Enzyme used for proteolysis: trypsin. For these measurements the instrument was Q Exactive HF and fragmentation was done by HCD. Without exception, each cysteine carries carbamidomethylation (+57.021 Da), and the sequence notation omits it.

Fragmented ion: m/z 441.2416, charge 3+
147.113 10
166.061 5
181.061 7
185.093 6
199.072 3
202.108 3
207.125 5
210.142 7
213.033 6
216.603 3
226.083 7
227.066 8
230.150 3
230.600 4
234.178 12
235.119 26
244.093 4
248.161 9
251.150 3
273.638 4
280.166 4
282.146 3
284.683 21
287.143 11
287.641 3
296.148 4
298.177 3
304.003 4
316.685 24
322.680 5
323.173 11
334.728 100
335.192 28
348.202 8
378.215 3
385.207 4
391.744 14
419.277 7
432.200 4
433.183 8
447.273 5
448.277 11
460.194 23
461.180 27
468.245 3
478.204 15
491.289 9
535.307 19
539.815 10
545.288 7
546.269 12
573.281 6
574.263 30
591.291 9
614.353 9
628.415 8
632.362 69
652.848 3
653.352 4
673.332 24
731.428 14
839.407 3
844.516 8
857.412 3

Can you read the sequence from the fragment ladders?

The precursor at m/z 441.2416 with charge 3+ has a neutral mass of 1320.703 Da.

y ions in order from the C-terminus, measured from water plus a proton (19.018):
y1 147.113: +128.095 = K
y2 248.161: +101.048 = T
y3 335.192: +87.031 = S
y4 448.277: +113.085 = L/I
y5 535.307: +87.030 = S
y6 632.362: +97.055 = P
y7 731.428: +99.066 = V
y8 844.516: +113.088 = L/I
Mass difference, last y ion to MH+: 477.19 = a gap of unknown composition

Start at 1.007 (a proton) and follow the b series from the N-terminus:
b2 244.093: +243.086 = possibly D + Q, or E + N, or G + W (order not shown)
b4 478.204: +234.111 = possibly A + Y, or F + S, or H + P (order not shown)
b5 591.291: +113.087 = L/I

Sequence with mass gaps: <gap 243.086><gap 234.111>LVPSLSTK. I and L are not distinguished.

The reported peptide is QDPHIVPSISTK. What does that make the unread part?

QD weighs 243.086, for the gap of 243.086.
PH weighs 234.112, for the gap of 234.111.
Whole peptide: calculated 1320.704 Da, measured 1320.703.

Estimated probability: 0.99
Labelled peaks:
y1: 147.11
y2: 248.16
y3: 335.19
y4: 448.28
y5: 535.31
y6: 632.36
y6²⁺: 316.69
y7: 731.43
y8: 844.52
y9²⁺: 491.29
y10²⁺: 539.82
b2: 244.09
b4: 478.20
b5: 591.29
b5²⁺: 296.15
y2-H2O: 230.15
y6-H2O: 614.35
b2-H2O: 226.08
b2-NH3: 227.07
b4-H2O: 460.19
b4-NH3: 461.18
b4-H2O²⁺: 230.60
b5-H2O: 573.28
b5-NH3: 574.26
b5-H2O²⁺: 287.14
b6-NH3: 673.33
b7-H2O²⁺: 385.21
b8-NH3: 857.41
internal PS: 185.09
internal PH-CO: 207.13
internal PH: 235.12
internal HI: 251.15
internal PSI-H2O: 280.17
internal PSI: 298.18
internal PHI: 348.20
internal PHIV: 447.27